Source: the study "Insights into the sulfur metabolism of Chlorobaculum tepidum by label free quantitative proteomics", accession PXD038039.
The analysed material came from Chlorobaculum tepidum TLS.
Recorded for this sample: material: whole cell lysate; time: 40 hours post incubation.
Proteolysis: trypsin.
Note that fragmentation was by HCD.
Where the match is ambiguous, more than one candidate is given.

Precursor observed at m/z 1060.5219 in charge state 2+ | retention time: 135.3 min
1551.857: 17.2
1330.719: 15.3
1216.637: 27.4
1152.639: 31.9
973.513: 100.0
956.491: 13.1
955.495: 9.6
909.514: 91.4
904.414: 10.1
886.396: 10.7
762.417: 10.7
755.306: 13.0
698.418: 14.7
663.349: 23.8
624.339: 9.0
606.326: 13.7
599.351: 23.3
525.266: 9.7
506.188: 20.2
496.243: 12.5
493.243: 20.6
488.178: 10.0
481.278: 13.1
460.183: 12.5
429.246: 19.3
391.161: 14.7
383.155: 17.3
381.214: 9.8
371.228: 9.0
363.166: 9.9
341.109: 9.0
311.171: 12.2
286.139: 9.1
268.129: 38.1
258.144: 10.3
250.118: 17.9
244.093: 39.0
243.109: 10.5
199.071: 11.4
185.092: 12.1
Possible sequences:
* N[Deamidated]GAFDPSTIGSVPNVGLM[Oxidation]AQK 90%
Calculated monoisotopic mass: 2119.0256 Da; Share of listed intensity explained: 75%; Bonds covered: 9 of 20; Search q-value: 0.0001; Organism: Chlorobaculum tepidum
Ions assigned: 185.092 (internal-PS), 244.093 (b3), 258.144 (y2-NH3), 268.129 (internal-PST-H2O), 286.139 (internal-PST), 311.171 (internal-VPN), 363.166 (a4), 391.161 (b4), 429.246 (y4-CH4SO), 481.278 (internal-PNVGL), 488.178 (b5-H2O), 493.243 (y4), 506.188 (b5), 599.351 (y6-CH4SO), 606.326 (y5), 663.349 (y6), 698.418 (y7-CH4SO), 762.417 (y7), 886.396 (b9-H2O), 909.514 (y9-CH4SO), 956.491 (y9-NH3), 973.513 (y9), 1152.639 (y12-CH4SO), 1216.637 (y12)